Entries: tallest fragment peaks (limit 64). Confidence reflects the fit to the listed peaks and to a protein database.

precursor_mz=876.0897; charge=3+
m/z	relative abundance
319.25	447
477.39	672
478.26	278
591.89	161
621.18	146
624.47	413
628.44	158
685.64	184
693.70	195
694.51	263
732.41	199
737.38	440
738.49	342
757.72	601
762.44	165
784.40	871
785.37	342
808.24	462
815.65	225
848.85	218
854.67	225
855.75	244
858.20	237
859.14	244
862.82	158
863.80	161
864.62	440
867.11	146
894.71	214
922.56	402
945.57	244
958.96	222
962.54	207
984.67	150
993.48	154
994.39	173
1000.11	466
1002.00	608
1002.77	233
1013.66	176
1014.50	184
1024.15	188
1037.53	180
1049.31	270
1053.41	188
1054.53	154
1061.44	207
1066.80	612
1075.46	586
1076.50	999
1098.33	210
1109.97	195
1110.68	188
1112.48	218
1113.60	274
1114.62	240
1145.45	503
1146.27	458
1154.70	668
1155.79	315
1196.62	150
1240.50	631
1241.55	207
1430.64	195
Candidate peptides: {"DGDKLVGVDITSGEQDIM(+15.99)LFSAN(+0.98)GK": "95%"}
Explained intensity: 50%
Backbone bonds with an ion: 12 of 24
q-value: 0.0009
Precursor neutral mass: 2625.247 Da
Residues the ladder does not order: D1-V6, G7-V8, S12-E14, I17-M18, S21-A22, N23-K25
Assigned peaks:
784.40	b(8)
477.39	y(5)
1154.70	b(22)++
1240.50	y(11)
1002.00	b(19)++
757.72	y(14)++ or b(15)++
1075.46	b(20)++
1000.11	y(19)++
808.24	y(15)++
319.25	y(3)
737.38	y(7)
864.62	y(16)++
624.47	y(6)
785.37	b(8) iso1
478.26	y(5) iso1
1113.60	b(11)
945.57	b(18)++
1114.62	b(11) iso1
815.65	b(16)++
1112.48	y(10)
962.54	y(18)-H2O++
1241.55	y(11) iso1
693.70	b(14)++
591.89	b(12)-H2O++
628.44	b(6)

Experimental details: Species in the dataset: Bathymodiolus thermophilus and Bathymodiolus azoricus. The sample: material: gill tissue. The digesting enzyme was trypsin. The fragment scans are low resolution (about ±0.5 m/z).